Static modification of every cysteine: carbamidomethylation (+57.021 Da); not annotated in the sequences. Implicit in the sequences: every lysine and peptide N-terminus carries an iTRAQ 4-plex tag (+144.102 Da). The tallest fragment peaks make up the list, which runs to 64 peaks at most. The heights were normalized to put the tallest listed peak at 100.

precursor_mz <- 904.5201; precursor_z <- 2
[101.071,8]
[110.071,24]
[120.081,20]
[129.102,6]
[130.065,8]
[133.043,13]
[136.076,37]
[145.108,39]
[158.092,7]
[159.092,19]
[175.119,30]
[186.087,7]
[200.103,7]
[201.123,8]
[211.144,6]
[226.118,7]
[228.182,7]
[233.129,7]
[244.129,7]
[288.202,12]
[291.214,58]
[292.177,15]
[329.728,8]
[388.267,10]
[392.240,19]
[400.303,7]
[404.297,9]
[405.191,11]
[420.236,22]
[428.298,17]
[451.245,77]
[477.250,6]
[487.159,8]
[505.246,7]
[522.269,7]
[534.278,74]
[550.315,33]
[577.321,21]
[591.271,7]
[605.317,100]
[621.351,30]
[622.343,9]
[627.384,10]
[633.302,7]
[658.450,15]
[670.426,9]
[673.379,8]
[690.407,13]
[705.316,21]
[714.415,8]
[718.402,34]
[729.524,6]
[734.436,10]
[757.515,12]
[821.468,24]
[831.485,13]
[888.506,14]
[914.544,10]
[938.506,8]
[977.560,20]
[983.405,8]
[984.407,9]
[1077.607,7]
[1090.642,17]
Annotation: [(120.081, "Imm-F"), (133.043, "Imm-C(cam)"), (145.108, "intact tag"), (158.092, "int(AN-28)"), (186.087, "int(AN)"), (201.123, "int(SL)"), (226.118, "int(GVS-18)"), (244.129, "int(GVS)"), (291.214, "y1"), (292.177, "b1"), (392.240, "a3"), (420.236, "b3"), (451.245, "y2"), (534.278, "b4"), (550.315, "y3"), (577.321, "a5"), (605.317, "b5"), (621.351, "y4"), (690.407, "a6"), (718.402, "b6"), (734.436, "y5"), (821.468, "y6"), (831.485, "b7"), (888.506, "b8"), (977.560, "y8"), (1090.642, "y9")]
Candidates, best first:
- FGANAILGVSLAVCK (99%)
Modifications: only the fixed ones; Formula: C76[13C]6H138N20[15N]2O21S; Precursor error: -0.7 ppm; Matched intensity: 63%; Backbone bonds with an ion: 13 of 14; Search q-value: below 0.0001; Neutral mass: 1807.026 Da

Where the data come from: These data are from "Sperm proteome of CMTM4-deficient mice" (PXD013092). The origin of the sample is Mus musculus. Peptides were produced with trypsin as the protease. The instrument in this experiment was Q Exactive.